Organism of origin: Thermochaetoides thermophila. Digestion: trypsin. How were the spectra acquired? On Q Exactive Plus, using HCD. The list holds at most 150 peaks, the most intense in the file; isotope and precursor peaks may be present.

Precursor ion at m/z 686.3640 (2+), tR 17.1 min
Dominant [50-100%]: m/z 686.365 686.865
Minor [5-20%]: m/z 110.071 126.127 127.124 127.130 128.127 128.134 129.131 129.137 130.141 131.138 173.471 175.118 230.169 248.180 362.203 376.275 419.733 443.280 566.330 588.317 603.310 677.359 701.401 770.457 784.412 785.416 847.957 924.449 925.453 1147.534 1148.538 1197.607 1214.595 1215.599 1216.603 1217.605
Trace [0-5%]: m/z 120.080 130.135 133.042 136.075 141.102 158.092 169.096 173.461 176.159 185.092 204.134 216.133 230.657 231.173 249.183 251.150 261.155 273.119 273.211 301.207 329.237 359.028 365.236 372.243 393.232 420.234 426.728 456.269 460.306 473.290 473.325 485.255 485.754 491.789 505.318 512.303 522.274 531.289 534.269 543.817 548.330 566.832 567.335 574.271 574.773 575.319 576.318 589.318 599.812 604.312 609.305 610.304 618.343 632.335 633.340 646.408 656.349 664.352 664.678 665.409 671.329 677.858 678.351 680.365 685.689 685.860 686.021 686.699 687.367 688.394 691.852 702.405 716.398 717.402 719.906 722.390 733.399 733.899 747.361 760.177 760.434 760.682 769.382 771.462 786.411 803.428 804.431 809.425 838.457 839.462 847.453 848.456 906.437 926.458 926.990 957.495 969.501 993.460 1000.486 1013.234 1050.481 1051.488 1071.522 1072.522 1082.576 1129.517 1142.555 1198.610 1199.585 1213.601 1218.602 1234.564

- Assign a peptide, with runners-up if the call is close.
  (tmt)-AATDLHMLDR
P(correct): 99%

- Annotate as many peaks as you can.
  immonium H (110.071) | reporter (126.127) | reporter (127.124) | reporter (127.130) | reporter (128.127) | reporter (128.134) | reporter (129.131) | reporter (129.137) | reporter (130.135) | reporter (130.141) | reporter (131.138) | y1-NH3 (158.092) | y1 (175.118) | intact tag (230.169) | intact tag M+1 (231.173) | y2-NH3 (273.119) | a1 (273.211) | b1 (301.207) | b2 (372.243) | b6^2 (419.733) | b6^2 M+1 (420.234) | b3 (473.290) | b7^2 (485.255) | b7^2 M+1 (485.754) | y4 (534.269) | b4 (588.317) | b4 M+1 (589.318) | y5 (671.329) | precursor-H2O^2 (677.359) | precursor-H2O^2 M+1 (677.858) | precursor^2 (686.365) | precursor^2 M+1 (686.865) | precursor^2 M+2 (687.367) | b5 (701.401) | b5 M+1 (702.405) | y6 (784.412) | y6 M+1 (785.416) | b6 (838.457) | b6 M+1 (839.462) | b7 (969.501) | y8 (1000.486) | y9 (1071.522) | y9 M+1 (1072.522) | b8 (1082.576) | b9 (1197.607) | b9 M+1 (1198.610)

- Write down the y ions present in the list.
  y1, y4, y5, y6, y8 and y9.

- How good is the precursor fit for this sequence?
  Compared with the calculated m/z (686.3662), the error amounts to -3.3 ppm.

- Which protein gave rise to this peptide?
  Uncharacterized protein (CTHT_0063190, G0SEB8, Chaetomium thermophilum), residues 64 to 73.